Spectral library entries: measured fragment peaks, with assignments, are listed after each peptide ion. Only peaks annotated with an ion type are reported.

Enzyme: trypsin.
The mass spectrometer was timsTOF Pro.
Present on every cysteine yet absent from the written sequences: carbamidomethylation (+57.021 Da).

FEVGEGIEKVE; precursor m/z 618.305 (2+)
249.123 140 a2
277.116 177 b2
486.259 123 y4-H2O
504.259 263 y4
562.254 134 b5
674.364 335 y6
714.341 121 b7-H2O
803.418 97 y7
842.406 100 y8-H2O
860.436 999 y8
959.496 711 y9
1088.543 74 b10
Reliability: 99%

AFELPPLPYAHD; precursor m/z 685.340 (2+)
219.110 18 b2
271.099 14 y2
277.115 20 internal FE
342.137 23 y3
348.155 136 b3
446.223 15 y8-H2O^2
455.226 177 y8^2
461.244 34 b4
568.308 19 internal PPLPY
602.253 176 y5
639.348 43 internal PPLPYA
715.343 55 y6
794.372 18 y7-H2O
812.386 249 y7
909.440 999 y8
1022.532 46 y9
Reliability: 99%

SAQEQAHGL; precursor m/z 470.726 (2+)
287.132 45 b3
326.179 319 y3
397.214 176 y4
416.173 47 b4
508.247 263 y5-NH3
525.274 330 y5
636.306 252 y6-H2O
654.318 734 y6
735.300 65 b7-NH3
764.359 392 y7-H2O
765.347 999 y7-NH3
782.375 761 y7
853.414 186 y8
Reliability: 99%

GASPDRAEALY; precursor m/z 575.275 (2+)
419.199 36 b9-H2O^2
428.202 110 b9^2
502.241 38 y9-H2O^2
566.269 45 p-H2O^2
640.302 150 internal PDRAEA
756.356 58 a8
784.355 366 b8
827.399 141 a9
837.386 108 b9-H2O
855.394 999 b9
934.458 566 y8
940.482 391 a10
950.468 47 b10-H2O
968.473 773 b10
1021.492 207 y9
Reliability: 99%